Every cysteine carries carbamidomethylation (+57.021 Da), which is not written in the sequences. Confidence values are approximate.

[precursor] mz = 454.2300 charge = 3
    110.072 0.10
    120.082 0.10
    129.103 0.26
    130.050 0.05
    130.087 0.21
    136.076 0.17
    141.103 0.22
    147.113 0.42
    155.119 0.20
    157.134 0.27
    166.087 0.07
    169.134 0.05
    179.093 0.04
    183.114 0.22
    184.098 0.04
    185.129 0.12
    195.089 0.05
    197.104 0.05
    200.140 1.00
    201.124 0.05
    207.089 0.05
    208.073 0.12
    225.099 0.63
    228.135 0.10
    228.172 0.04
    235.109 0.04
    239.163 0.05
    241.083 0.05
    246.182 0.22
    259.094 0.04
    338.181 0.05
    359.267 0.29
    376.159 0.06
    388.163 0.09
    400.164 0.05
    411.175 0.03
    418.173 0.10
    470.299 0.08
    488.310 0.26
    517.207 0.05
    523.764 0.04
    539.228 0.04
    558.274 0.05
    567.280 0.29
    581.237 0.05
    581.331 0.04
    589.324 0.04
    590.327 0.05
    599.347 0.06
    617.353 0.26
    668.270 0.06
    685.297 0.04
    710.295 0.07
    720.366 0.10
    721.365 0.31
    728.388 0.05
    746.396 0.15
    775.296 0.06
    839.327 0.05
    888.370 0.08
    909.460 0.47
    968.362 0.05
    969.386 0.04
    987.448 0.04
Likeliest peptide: NISHYEEQ(deam)LVK
Confidence: almost certain, 99%
Modifications: deamidation on Q8; Molecular formula: C60H93N15O21; Calculated monoisotopic mass: 1359.6670 Da; Precursor mass error: +0.8 ppm; Matched intensity: 68%; Cleavages seen: 9 of 10; From protein: cAMP-dependent protein kinase type II-alpha regulatory subunit (PRKAR2A, P13861); Species: Homo sapiens; Measured neutral mass: 1359.668 Da; Stretches of unproven order: N1-I2
Marked peaks: [(110.07, "imm(H)"), (129.10, "y1-H2O"), (130.09, "y1-NH3"), (136.08, "imm(Y)"), (147.11, "y1"), (183.11, "IS-H2O internal"), (197.10, "SH-CO internal"), (200.14, "a2"), (201.12, "IS internal"), (207.09, "SH-H2O internal"), (225.10, "SH internal"), (228.14, "b2"), (228.17, "y2-H2O"), (241.08, "EE-H2O internal"), (246.18, "y2"), (259.09, "EE internal"), (338.18, "ISH internal"), (359.27, "y3"), (388.16, "SHY internal"), (470.30, "y4-H2O"), (488.31, "y4"), (517.21, "SHYE internal"), (523.76, "y8^2"), (558.27, "y9-H2O^2"), (567.28, "y9^2"), (599.35, "y5-H2O"), (617.35, "y5"), (728.39, "y6-H2O"), (746.40, "y6"), (909.46, "y7")]

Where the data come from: Sample source (organism): Homo sapiens. Cleavage enzyme: trypsin. The data were collected using HCD fragmentation.